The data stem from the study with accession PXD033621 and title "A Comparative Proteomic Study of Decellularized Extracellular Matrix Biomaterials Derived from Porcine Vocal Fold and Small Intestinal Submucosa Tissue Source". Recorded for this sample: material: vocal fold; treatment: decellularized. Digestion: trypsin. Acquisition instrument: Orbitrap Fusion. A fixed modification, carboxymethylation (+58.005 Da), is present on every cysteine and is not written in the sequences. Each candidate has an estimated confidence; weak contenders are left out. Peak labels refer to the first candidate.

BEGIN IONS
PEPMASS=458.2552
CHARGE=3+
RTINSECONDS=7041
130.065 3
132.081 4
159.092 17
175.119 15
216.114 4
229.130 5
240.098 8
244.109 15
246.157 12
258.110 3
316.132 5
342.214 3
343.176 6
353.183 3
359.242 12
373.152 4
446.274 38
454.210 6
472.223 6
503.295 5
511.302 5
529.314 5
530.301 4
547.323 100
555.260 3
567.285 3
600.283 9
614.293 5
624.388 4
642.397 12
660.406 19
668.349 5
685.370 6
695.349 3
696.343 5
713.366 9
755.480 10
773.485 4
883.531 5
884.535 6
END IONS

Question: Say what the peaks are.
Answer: {"159.092": "immonium W", "175.119": "y1", "216.114": "internal GW-CO", "229.130": "y2-NH3", "240.098": "internal EQ-H2O", "244.109": "internal GW", "246.157": "y2", "258.110": "internal EQ", "316.132": "internal WE", "342.214": "y3-NH3", "343.176": "b3", "359.242": "y3", "373.152": "internal GWE", "446.274": "y4", "454.210": "b4-H2O", "472.223": "b4", "529.314": "y5-H2O", "530.301": "y5-NH3", "547.323": "y5", "600.283": "b5", "642.397": "y6-H2O", "660.406": "y6", "685.370": "a6", "695.349": "b6-H2O", "696.343": "b6-NH3", "713.366": "b6", "755.480": "y7-H2O", "773.485": "y7", "883.531": "y8-H2O"}

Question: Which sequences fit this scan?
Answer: VGWEQLLTSIAR [99%]

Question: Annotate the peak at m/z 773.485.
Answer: m/z 773.485 corresponds to y7, i.e. the last 7 residues (LLTSIAR), charge 1+.

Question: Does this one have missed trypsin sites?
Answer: Zero.